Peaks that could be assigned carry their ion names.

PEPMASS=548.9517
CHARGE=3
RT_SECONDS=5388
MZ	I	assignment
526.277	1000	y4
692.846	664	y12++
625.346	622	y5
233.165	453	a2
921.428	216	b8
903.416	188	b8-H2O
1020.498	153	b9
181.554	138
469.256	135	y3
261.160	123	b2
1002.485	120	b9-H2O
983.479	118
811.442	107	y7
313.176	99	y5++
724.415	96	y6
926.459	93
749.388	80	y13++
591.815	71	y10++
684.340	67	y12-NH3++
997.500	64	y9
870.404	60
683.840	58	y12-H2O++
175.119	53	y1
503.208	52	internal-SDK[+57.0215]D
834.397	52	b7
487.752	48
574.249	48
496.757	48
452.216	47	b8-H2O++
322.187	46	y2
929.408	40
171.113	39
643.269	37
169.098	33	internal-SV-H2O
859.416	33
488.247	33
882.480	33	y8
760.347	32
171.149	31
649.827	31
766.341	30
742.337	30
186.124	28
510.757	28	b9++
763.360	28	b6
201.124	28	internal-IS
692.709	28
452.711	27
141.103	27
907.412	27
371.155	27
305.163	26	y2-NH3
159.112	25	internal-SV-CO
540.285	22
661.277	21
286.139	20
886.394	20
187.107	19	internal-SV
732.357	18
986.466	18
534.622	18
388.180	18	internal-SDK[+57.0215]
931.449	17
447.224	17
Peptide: FISDK[+57.0215]DASVVGFFR
Probability: 85%
Modified residues: carbamidomethylation on K5
Elemental formula: C76H113N19O22
Calculated monoisotopic mass: 1643.8308 Da
Matched intensity: 80%
Protein match: Protein disulfide-isomerase A3 (Pdia3, P27773)
Measured neutral mass: 1643.833 Da
Order not fixed by the main ion series: S3-D4

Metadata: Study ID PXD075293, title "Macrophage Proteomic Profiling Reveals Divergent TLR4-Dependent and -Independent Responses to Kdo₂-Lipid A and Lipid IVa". The sample was sourced from Mus musculus. Experimental condition: strain: immortalized bone-marrow-derived macrophages (iBMDM); material: cells; genotype: wild type; treatment: Pam3CSK4 priming then transfected Kdo2-lipid A (double stimulation); time: 6 h priming then 24 h transfection. Enzymatic digestion was performed using trypsin. Instrument: LTQ Orbitrap Elite; fragmentation: HCD.